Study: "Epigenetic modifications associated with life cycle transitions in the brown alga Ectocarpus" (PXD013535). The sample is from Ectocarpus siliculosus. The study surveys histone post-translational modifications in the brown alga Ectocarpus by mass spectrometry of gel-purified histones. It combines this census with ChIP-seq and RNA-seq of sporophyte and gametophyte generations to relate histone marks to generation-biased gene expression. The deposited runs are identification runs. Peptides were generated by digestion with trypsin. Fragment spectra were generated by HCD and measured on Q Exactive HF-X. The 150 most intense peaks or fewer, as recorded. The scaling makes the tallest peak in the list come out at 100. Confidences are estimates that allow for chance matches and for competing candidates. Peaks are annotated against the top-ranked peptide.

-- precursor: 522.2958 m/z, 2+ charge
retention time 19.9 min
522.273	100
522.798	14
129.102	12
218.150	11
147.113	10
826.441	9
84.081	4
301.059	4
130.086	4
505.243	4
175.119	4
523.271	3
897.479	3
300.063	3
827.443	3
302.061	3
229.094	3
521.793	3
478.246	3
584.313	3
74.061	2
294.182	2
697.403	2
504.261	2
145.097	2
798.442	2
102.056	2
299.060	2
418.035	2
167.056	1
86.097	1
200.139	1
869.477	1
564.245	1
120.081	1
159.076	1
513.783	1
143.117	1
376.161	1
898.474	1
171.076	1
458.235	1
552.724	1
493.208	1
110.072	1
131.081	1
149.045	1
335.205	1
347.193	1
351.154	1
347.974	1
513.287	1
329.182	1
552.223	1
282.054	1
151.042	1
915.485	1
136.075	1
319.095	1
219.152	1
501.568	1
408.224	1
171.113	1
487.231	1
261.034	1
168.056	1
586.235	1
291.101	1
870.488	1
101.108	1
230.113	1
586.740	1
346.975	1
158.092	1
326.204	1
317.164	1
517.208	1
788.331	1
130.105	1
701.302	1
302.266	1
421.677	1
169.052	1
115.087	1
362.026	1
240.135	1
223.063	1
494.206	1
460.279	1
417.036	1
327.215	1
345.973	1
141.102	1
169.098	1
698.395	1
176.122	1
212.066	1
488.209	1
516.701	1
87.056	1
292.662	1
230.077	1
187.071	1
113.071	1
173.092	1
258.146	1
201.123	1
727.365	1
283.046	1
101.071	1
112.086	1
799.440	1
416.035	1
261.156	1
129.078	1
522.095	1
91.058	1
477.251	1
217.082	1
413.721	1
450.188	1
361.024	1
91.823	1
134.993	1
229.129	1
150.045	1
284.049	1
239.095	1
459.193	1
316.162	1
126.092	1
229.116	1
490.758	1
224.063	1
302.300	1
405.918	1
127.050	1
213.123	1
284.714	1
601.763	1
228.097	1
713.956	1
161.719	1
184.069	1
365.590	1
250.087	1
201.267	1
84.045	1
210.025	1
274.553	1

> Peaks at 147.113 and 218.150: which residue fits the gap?
The gap amounts to 71.037; the matching residue is alanine (A) at residue mass 71.037.

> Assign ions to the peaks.
y1-H2O 129.102
y2 218.150
y1 147.113
b7 826.441
Imm-K-NH3 84.081
y1-NH3 130.086
b8 897.479
b7 M+1 827.443
b5 584.313
b6 697.403
a7 798.442
Imm-E 102.056
Imm-L/I 86.097
y2-H2O 200.139
precursor-NH3++ 513.783
a2 143.117
b8 M+1 898.474
y3 347.193
precursor-H2O++ 513.287
y3-H2O 329.182
y2 M+1 219.152
b2 171.113
Imm-K 101.108
y1-H2O M+1 130.105
y4 460.279
b3 327.215
b5++ 292.662
y2-NH3 201.123
Imm-Q 101.071
Imm-R-NH3 112.086
a7 M+1 799.440
b7++ 413.721
Imm-E-H2O 84.045

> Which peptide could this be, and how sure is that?
VARQELEAK (0.99)

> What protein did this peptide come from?
EF2, translation elongation factor 2 (EF2, D7FZQ6), residues 89 to 97.

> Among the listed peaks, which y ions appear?
y1, y2, y3 and y4.

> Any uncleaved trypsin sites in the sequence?
No cut occurred after R3, so the count is 1.

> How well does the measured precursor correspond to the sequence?
Computed m/z 522.2958, giving -0.1 ppm error.